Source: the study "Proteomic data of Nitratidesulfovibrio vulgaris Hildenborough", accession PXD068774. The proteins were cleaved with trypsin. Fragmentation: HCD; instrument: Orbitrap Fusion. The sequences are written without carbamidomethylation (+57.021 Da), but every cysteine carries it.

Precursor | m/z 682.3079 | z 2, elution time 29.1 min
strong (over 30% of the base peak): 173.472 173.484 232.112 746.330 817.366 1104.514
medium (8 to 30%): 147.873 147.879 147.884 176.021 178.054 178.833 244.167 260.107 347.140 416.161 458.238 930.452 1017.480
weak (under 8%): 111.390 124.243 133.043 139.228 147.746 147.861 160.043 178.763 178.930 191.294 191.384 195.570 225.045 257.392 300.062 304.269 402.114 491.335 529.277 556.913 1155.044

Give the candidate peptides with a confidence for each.
CVSSIAGCAPEGR
Confidence in the match: very high

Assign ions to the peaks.
  133.043 a1
  232.112 a2
  260.107 b2
  347.140 b3
  416.161 b4-H2O
  458.238 y4
  529.277 y5
  746.330 y7
  817.366 y8
  930.452 y9
  1017.480 y10
  1104.514 y11

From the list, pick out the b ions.
b2 and b3.

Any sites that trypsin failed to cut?
Count: 0.